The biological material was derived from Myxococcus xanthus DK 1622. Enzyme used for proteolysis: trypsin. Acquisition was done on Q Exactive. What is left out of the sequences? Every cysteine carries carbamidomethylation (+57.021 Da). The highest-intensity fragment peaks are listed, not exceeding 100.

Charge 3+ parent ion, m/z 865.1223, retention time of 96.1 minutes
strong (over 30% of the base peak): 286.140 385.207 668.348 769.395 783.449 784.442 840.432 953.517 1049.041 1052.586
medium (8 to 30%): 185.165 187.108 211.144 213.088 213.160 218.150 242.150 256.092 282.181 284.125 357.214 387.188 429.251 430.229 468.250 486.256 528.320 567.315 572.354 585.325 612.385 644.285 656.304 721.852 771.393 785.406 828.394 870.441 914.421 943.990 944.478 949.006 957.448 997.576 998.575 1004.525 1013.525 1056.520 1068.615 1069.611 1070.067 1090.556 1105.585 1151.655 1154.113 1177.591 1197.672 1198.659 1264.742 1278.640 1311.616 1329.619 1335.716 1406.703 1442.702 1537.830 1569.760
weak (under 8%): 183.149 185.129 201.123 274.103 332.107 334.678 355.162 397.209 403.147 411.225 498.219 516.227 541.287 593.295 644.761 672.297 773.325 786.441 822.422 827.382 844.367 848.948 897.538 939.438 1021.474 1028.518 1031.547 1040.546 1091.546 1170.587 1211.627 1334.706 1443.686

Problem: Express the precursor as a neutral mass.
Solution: The neutral mass is 2592.345 Da, from (m/z − 1.00728) × 3.

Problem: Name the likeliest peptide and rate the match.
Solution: {"ATN(deam)DLQEALVGSELVVLATPSHATR": "high"}

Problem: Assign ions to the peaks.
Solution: 185.129 int(AL), 185.165 int(LV-CO), 213.160 int(LV), 242.150 int(LQ), 256.092 int(GSE-H2O), 274.103 int(GSE), 286.140 int(TPS), 332.107 int(TN(deam)D), 334.678 y6++, 357.214 int(LVGS), 387.188 int(GSEL), 403.147 b4, 498.219 b5-H2O, 516.227 b5, 644.285 b6, 668.348 y6, 769.395 y7, 773.325 b7, 822.422 y8-H2O, 840.432 y8, 844.367 b8, 939.438 b9-H2O, 953.517 y9, 957.448 b9, 1052.586 y10, 1056.520 b10, 1151.655 y11, 1264.742 y12, 1311.616 b13-H2O, 1329.619 b13, 1442.702 b14, 1537.830 y15

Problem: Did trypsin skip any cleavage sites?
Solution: No.

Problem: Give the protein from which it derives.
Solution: Glycerol-3-phosphate dehydrogenase [NAD(P)+] (gpsA, Q1DCL2), residues 60 to 84.